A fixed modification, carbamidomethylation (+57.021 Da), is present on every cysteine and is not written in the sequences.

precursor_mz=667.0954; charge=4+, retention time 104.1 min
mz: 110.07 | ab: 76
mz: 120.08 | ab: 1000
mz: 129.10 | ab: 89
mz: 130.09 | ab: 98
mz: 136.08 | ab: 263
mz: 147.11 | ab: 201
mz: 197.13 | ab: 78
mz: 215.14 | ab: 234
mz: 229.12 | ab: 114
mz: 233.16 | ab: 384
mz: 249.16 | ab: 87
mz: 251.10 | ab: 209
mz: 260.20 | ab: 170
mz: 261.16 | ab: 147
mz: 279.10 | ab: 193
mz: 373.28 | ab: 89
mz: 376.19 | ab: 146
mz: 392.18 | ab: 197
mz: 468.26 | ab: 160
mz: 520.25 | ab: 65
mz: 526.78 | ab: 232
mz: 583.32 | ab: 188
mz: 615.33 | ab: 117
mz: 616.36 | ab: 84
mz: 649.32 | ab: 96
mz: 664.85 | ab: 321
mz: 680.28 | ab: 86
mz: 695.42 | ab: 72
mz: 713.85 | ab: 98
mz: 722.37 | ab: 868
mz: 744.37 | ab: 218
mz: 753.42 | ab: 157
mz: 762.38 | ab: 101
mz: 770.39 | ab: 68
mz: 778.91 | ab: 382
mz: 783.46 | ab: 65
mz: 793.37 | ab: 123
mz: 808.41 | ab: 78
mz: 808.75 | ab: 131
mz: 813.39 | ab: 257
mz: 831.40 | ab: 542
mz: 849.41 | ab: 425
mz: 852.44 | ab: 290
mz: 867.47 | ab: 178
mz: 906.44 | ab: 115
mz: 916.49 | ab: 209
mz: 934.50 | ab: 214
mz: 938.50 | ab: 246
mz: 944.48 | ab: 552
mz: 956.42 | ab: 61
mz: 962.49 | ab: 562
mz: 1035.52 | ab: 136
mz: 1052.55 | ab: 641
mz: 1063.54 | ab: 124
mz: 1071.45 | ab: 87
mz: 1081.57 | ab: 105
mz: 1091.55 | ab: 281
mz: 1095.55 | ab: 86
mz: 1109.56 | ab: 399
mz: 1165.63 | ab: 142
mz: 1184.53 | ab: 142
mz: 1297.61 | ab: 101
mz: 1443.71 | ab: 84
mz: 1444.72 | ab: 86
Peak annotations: 110.07 (imm(H)) | 120.08 (imm(F)) | 129.10 (y1-H2O) | 130.09 (y1-NH3) | 136.08 (imm(Y)) | 147.11 (y1) | 215.14 (a2) | 229.12 (int ID) | 233.16 (int LF-CO) | 251.10 (int DY-CO) | 260.20 (y2) | 261.16 (int LF) | 279.10 (int DY) | 373.28 (y3) | 376.19 (int FID) | 392.18 (int IDY) | 468.26 (b4-H2O) | 520.25 (int SRFE) | 526.78 (y9++) | 583.32 (y10++) | 615.33 (b5-H2O) | 616.36 (y5) | 664.85 (y11++) | 713.85 (y12-NH3++) | 722.37 (y12++) | 744.37 (b6-H2O) | 753.42 (y6) | 762.38 (b6) | 770.39 (y13-NH3++) | 778.91 (y13++) | 808.41 (y20+++) | 808.75 (y20+++ isotope) | 831.40 (b7-H2O) | 849.41 (b7) | 852.44 (y14++) | 867.47 (y7) | 934.50 (a8) | 938.50 (y8) | 944.48 (b8-H2O) | 962.49 (b8) | 1035.52 (y9-NH3) | 1052.55 (y9) | 1081.57 (a9) | 1091.55 (b9-H2O) | 1109.56 (b9) | 1165.63 (y10) | 1443.71 (y12) | 1444.72 (y12 isotope)
Suggested sequence: EISRFESLFIDYINANHQDILK, probability 99%
Monoisotopic mass: 2664.3548 Da | Bond coverage: 16 of 21 | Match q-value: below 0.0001 | From protein: ATP synthase subunit alpha (TGME49_204400, S8F8X7) | Residues: 512-533 | Protein's organism: Toxoplasma gondii | Observed mass: 2664.352 Da

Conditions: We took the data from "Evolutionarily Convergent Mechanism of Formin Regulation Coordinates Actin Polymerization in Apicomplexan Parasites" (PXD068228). Sample: Toxoplasma gondii ME49. Experimental condition: strain: ME49; extract: in-gel tryptic digest. Enzymatic digestion was performed using trypsin. Mass spectrometer: Orbitrap Eclipse.